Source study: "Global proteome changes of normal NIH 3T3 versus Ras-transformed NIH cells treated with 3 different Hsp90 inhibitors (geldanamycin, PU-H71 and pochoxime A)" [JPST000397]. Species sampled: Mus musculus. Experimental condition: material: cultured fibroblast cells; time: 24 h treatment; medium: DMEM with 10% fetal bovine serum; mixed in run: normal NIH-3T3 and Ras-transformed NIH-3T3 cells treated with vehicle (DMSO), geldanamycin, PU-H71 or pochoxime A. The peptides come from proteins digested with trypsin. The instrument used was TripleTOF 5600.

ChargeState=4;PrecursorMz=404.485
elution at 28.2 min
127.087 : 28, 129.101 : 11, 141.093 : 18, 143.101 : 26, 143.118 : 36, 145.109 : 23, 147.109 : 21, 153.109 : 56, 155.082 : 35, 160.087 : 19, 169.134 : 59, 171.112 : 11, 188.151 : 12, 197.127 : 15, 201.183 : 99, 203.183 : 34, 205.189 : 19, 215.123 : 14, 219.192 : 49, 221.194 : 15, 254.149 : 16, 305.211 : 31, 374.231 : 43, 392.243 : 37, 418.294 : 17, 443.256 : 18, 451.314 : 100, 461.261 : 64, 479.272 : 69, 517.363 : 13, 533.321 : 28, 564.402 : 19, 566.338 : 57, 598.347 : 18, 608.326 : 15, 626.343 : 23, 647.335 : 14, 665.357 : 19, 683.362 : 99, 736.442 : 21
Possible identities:
  [iTRAQ8plex]-SSFGPVGLDK[iTRAQ8plex], probability 0.99
Modified residues: an iTRAQ 8-plex tag on the N-terminus and an iTRAQ 8-plex tag on K10
Elemental formula: C59[13C]14H119N17[15N]2O21
Monoisotopic mass: 1613.9238 Da
Intensity explained: 43%
Backbone bonds with an ion: 7 of 9
Protein: T-complex protein 1 subunit alpha (Tcp1, P11983)
Residues: 34-43
Species: Mus musculus
Precursor neutral mass: 1613.911 Da
Stretches of unproven order: P5-V6, G7-L8
Interpreted peaks:
| m/z | ion |
|---|---|
| 254.149 | internal GPV |
| 305.211 | intact tag |
| 392.243 | b1 |
| 451.314 | y1 |
| 461.261 | b2-H2O |
| 479.272 | b2 |
| 566.338 | y2 |
| 598.347 | a3 |
| 608.326 | b3-H2O |
| 626.343 | b3 |
| 665.357 | b4-H2O |
| 683.362 | b4 |
| 736.442 | y4 |